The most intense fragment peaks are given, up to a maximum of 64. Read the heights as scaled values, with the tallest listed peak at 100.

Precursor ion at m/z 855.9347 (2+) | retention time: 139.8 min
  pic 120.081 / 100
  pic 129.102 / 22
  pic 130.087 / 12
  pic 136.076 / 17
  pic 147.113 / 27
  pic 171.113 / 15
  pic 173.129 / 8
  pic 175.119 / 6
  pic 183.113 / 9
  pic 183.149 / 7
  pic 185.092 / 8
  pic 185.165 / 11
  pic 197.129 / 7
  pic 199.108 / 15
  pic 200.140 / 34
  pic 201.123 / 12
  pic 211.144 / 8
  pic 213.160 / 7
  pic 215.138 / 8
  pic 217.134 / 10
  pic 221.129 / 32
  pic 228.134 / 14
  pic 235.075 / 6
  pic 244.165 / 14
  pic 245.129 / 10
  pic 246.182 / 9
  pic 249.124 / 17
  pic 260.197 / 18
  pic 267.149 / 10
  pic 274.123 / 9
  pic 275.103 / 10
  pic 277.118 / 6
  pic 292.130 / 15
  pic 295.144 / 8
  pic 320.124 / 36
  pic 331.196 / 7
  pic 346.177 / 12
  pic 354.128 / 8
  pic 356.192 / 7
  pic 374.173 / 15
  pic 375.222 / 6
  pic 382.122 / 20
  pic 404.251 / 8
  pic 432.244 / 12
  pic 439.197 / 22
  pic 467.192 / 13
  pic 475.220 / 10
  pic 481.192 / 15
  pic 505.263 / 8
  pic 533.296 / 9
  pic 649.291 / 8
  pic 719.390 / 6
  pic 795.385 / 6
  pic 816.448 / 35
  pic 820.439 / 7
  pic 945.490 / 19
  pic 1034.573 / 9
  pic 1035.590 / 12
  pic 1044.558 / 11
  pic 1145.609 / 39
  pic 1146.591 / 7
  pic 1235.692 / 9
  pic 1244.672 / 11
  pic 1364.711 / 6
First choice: N[+0.9840]GFFVTVEPSVTTSPK [98%]
Share of listed intensity explained: 52%
Bonds covered: 12 of 15
Protein: GyrI-like small molecule binding domain-containing protein (CELE_T24H7.9, Q7JPE4)
Position in protein: 24-39
Precursor neutral mass: 1709.855 Da
Order taken from the database: N1-F3, S10-V11
Annotation:
  pic 120.081 / 100 [immonium F]
  pic 129.102 / 22 [y1-H2O+]
  pic 130.087 / 12 [y1-NH3+]
  pic 136.076 / 17 [unknown]
  pic 147.113 / 27 [y1+]
  pic 171.113 / 15 [unknown]
  pic 173.129 / 8 [int(VT-CO)]
  pic 175.119 / 6 [unknown]
  pic 183.113 / 9 [int(VT-H2O)]
  pic 183.149 / 7 [unknown]
  pic 185.092 / 8 [int(PS)]
  pic 185.165 / 11 [unknown]
  pic 197.129 / 7 [unknown]
  pic 199.108 / 15 [unknown]
  pic 200.140 / 34 [unknown]
  pic 201.123 / 12 [int(VT)]
  pic 211.144 / 8 [unknown]
  pic 213.160 / 7 [unknown]
  pic 215.138 / 8 [unknown]
  pic 217.134 / 10 [unknown]
  pic 221.129 / 32 [unknown]
  pic 228.134 / 14 [unknown]
  pic 235.075 / 6 [unknown]
  pic 244.165 / 14 [y2+]
  pic 245.129 / 10 [unknown]
  pic 246.182 / 9 [unknown]
  pic 249.124 / 17 [unknown]
  pic 260.197 / 18 [unknown]
  pic 267.149 / 10 [int(FF-CO)]
  pic 274.123 / 9 [unknown]
  pic 275.103 / 10 [unknown]
  pic 277.118 / 6 [unknown]
  pic 292.130 / 15 [a3+]
  pic 295.144 / 8 [int(FF)]
  pic 320.124 / 36 [b3+]
  pic 331.196 / 7 [y3+]
  pic 346.177 / 12 [unknown]
  pic 354.128 / 8 [unknown]
  pic 356.192 / 7 [unknown]
  pic 374.173 / 15 [unknown]
  pic 375.222 / 6 [unknown]
  pic 382.122 / 20 [unknown]
  pic 404.251 / 8 [unknown]
  pic 432.244 / 12 [y4+]
  pic 439.197 / 22 [a4+]
  pic 467.192 / 13 [b4+]
  pic 475.220 / 10 [unknown]
  pic 481.192 / 15 [unknown]
  pic 505.263 / 8 [unknown]
  pic 533.296 / 9 [y5+]
  pic 649.291 / 8 [b6-H2O+]
  pic 719.390 / 6 [y7+]
  pic 795.385 / 6 [unknown]
  pic 816.448 / 35 [y8+]
  pic 820.439 / 7 [unknown]
  pic 945.490 / 19 [y9+]
  pic 1034.573 / 9 [unknown]
  pic 1035.590 / 12 [unknown]
  pic 1044.558 / 11 [y10+]
  pic 1145.609 / 39 [y11+]
  pic 1146.591 / 7 [unknown]
  pic 1235.692 / 9 [unknown]
  pic 1244.672 / 11 [y12+]
  pic 1364.711 / 6 [unknown]

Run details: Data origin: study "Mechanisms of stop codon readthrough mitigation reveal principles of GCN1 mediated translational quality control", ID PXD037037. Organisms in this study: Caenorhabditis elegans and Homo sapiens. Peptides were generated by digestion with trypsin. Mass spectrometer Q Exactive HF, fragmentation HCD.